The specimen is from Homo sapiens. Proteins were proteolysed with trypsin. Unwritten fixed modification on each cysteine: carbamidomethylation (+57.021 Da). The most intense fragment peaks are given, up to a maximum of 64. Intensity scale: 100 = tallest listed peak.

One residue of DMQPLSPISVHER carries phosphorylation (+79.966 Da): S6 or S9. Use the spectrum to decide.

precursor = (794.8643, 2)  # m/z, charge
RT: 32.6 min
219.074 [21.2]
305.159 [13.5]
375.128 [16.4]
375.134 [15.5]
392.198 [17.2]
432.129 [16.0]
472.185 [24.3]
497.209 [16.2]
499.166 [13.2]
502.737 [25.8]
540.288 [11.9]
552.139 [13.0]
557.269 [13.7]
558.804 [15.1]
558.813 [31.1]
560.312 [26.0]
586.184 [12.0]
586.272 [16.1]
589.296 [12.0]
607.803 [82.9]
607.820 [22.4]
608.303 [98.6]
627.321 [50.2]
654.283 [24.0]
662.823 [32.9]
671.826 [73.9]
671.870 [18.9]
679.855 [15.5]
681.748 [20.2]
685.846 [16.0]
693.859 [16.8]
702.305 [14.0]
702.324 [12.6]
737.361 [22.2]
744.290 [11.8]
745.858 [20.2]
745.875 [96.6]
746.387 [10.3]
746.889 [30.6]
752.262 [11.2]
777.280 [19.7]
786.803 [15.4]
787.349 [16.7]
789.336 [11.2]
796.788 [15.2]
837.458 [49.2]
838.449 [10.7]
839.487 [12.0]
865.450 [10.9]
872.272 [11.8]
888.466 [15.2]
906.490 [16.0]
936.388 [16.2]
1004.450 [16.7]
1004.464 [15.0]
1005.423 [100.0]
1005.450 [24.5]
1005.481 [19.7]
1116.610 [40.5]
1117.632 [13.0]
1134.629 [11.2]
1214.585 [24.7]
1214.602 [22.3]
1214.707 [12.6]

S6 carries the modification: DMQPLS[+79.9663]PISVHER. S6, not S9, is consistent with y5 at 627.321, b6 at 752.262 and y7 at 837.458.

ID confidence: almost certain
Ions assigned: y10++ M+1 = 608.303, parent-H3PO4++ = 745.875, y10++ = 607.803, y11++ = 671.826, y5 = 627.321, y7 = 837.458, y10-H3PO4 = 1116.610, y11-H2O++ = 662.823, y10-H3PO4++ = 558.813, y8++ = 502.737, y10 = 1214.585, b4 = 472.185, b6-H3PO4 = 654.283, y12++ = 737.361, y8 = 1004.450, y8-H3PO4 = 906.490, b3 = 375.134, y4 = 540.288, b6 = 752.262